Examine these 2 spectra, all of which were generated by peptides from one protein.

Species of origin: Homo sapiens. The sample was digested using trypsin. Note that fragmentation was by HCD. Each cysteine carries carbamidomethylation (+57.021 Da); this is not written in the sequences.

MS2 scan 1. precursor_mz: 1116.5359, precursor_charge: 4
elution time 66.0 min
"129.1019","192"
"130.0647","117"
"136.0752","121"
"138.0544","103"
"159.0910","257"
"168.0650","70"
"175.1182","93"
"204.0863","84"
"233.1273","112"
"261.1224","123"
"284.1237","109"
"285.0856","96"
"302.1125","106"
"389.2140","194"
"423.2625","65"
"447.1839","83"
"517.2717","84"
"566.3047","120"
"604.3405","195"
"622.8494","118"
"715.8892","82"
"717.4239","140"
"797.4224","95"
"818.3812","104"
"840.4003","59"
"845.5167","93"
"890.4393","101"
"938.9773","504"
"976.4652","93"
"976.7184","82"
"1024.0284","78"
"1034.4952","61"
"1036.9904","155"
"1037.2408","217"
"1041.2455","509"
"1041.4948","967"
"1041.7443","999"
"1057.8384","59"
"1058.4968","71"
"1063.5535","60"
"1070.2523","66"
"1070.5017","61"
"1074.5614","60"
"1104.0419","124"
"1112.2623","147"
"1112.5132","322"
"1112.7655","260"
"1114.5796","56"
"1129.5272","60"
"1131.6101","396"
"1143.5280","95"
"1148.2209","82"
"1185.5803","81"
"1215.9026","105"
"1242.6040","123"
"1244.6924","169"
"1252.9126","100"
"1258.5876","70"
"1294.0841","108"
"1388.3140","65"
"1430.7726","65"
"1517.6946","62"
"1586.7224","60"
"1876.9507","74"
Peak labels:
- Imm-Y, 136.0752
- Imm-W, 159.0910
- y(1), 175.1182
- PGE internal, 284.1237
- b(2), 302.1125
- PYK internal, 389.2140
- y(7)^2+, 423.2625
- PGEY internal, 447.1839
- PYKQ internal, 517.2717
- y(10)^2+, 566.3047
- y(5), 604.3405
- y(11)^2+, 622.8494
- y(12)^2+, 715.8892
- y(6), 717.4239
- y(13)^2+, 797.4224
- b(6), 818.3812
- b(15)^2+, 840.4003
- y(7), 845.5167
- y(16)^2+, 938.9773
- y(18)^2+, 1024.0284
- y(28)^3+, 1057.8384
- y(19)^2+, 1104.0419
- y(10)-NH3, 1114.5796
- y(10), 1131.6101
- y(20)^2+, 1185.5803
- y(33)^3+, 1215.9026
- y(21)^2+, 1242.6040
- y(11), 1244.6924
- b(23)^2+, 1294.0841
- y(12), 1430.7726
- y(16), 1876.9507
Best match: WDPYKQGFGNVATNTDGKNYCGLPGEYWLGNDKISQLTR
Posterior probability: 99%

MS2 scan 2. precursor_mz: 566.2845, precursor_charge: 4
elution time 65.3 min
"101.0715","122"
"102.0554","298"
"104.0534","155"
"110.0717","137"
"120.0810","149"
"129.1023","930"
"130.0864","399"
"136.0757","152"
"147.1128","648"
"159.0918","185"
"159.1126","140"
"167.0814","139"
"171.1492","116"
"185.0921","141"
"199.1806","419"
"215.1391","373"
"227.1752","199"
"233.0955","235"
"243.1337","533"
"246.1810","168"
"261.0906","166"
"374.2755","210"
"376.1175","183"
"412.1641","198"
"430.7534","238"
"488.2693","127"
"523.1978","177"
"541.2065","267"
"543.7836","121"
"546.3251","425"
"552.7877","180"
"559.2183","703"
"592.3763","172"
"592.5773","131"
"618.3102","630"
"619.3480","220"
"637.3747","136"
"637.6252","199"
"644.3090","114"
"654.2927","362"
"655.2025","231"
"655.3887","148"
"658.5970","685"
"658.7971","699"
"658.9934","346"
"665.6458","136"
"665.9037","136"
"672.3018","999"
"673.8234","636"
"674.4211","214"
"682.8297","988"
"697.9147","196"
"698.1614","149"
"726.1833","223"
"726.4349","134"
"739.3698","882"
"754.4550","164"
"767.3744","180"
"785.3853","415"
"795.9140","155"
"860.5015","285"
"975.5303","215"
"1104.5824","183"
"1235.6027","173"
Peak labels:
- Imm-E, 102.0554
- Imm-M, 104.0534
- y(1)-H2O, 129.1023
- y(1)-NH3, 130.0864
- y(1), 147.1128
- Imm-W, 159.0918
- LL-CO internal, 199.1806
- EL-CO internal, 215.1391
- LL internal, 227.1752
- EM-CO internal, 233.0955
- EL internal, 243.1337
- y(2), 246.1810
- EM internal, 261.0906
- y(3), 374.2755
- MED internal, 376.1175
- b(4)-H2O, 412.1641
- y(7)^2+, 430.7534
- y(8)^2+, 488.2693
- b(5)-H2O, 541.2065
- y(9)-H2O^2+, 543.7836
- y(5), 546.3251
- y(9)^2+, 552.7877
- b(5), 559.2183
- y(10)^2+, 618.3102
- a(6), 644.3090
- b(6)-H2O, 654.2927
- b(6), 672.3018
- y(11)-H2O^2+, 673.8234
- y(6), 674.4211
- y(11)^2+, 682.8297
- y(12)^2+, 739.3698
- b(7)-H2O, 767.3744
- b(7), 785.3853
- y(13)^2+, 795.9140
- y(7), 860.5015
- y(8), 975.5303
- y(10), 1235.6027
Best match: [Carbamyl]-MGPTELLIEMEDWKGDKVK
Posterior probability: 99%

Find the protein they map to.
Fibrinogen beta chain (FGB, P02675).

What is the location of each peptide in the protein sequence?
WDPYKQGFGNVATNTDGKNYCGLPGEYWLGNDKISQLTR (296-334), MGPTELLIEMEDWKGDKVK (335-353).

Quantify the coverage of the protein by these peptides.
The coverage comes to 58 of 491 residues, or 12%.